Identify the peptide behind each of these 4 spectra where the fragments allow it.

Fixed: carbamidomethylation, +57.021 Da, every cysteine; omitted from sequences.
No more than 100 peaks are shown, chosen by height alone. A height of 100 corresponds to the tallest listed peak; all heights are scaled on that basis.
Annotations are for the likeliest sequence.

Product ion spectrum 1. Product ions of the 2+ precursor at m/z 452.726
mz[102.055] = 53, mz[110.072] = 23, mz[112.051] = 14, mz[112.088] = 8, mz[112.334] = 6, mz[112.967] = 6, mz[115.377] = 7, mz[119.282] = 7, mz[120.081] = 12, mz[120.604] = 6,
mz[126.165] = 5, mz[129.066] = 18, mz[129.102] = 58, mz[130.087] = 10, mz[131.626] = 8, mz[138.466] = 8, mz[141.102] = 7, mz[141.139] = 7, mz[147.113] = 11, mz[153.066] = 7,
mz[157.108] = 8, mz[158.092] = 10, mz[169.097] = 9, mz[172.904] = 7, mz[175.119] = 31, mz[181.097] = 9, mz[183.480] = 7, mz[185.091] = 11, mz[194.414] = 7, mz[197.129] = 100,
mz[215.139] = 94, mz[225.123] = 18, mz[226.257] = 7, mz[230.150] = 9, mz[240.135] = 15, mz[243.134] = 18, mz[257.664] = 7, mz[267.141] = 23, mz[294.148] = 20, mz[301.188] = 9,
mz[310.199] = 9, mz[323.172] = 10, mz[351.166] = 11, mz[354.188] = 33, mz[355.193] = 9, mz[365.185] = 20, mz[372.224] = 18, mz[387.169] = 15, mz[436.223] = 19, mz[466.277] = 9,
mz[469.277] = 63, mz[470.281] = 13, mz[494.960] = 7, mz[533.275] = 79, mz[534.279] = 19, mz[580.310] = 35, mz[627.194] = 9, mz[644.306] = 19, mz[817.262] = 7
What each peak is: no ion series assigned
Proposed peptides: no peptide assigned

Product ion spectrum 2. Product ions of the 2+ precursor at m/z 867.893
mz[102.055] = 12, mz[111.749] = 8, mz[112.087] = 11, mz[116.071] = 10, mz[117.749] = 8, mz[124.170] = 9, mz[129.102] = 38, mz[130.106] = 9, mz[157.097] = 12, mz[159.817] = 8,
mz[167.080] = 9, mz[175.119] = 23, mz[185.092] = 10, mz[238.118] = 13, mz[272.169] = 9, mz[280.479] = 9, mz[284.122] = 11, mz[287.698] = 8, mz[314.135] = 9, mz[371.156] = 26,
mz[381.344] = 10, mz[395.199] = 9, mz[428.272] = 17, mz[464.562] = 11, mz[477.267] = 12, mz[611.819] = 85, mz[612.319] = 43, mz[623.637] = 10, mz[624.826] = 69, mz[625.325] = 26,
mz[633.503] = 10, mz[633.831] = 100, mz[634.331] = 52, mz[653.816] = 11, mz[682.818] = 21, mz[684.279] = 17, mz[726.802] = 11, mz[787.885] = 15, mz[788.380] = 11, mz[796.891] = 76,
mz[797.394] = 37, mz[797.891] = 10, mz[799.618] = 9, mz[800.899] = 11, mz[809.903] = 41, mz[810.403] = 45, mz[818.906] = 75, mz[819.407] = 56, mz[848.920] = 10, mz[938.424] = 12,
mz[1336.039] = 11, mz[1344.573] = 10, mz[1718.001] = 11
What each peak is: no ion series assigned
Proposed peptides: unidentified

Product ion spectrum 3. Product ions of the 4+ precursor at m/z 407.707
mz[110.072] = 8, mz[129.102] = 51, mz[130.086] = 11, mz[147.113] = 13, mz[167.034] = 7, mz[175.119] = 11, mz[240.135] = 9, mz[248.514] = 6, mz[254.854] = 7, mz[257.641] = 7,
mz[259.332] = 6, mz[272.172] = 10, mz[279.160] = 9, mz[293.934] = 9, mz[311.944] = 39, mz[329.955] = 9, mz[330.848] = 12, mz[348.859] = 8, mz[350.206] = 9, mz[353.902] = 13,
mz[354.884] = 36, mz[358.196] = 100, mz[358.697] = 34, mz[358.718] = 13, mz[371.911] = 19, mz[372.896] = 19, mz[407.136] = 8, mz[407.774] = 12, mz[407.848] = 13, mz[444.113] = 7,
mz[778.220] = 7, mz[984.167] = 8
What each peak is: no ion series assigned
Proposed peptides: no reliable match

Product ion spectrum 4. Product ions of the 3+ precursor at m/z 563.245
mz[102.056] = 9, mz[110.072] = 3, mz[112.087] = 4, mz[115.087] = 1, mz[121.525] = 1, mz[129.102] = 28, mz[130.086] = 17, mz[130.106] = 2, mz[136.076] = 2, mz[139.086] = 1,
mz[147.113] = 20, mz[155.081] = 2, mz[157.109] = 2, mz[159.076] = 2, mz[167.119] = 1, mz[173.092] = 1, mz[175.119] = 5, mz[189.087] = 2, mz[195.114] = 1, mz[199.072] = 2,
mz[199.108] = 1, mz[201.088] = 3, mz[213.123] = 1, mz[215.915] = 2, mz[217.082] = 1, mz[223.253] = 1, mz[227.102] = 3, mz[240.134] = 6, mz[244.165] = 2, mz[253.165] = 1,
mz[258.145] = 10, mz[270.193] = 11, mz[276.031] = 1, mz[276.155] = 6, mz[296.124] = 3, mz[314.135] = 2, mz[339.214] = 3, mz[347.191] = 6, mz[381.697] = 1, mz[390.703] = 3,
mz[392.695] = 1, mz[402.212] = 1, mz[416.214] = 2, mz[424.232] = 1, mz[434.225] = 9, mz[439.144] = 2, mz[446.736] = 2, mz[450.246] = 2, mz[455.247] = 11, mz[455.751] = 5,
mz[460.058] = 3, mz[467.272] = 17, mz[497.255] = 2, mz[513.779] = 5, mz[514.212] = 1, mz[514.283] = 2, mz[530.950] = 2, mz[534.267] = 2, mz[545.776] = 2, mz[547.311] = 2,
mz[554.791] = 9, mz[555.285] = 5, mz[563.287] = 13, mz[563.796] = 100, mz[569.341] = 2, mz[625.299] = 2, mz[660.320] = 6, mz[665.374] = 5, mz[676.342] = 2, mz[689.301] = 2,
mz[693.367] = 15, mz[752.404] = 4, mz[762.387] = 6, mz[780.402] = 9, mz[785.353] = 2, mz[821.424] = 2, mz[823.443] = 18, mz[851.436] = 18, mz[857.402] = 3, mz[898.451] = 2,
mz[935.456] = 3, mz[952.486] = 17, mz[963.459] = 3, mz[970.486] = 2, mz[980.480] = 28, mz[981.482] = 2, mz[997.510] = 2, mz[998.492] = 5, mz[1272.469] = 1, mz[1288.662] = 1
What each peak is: no ion series assigned
Proposed peptides: unknown

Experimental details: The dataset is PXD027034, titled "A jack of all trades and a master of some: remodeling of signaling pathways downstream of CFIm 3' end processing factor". Sample: Homo sapiens. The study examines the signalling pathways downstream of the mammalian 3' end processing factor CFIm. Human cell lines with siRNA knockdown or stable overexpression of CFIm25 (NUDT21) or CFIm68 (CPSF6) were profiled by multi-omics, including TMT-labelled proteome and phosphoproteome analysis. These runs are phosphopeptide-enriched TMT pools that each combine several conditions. Mass spectrometer: Q Exactive HF.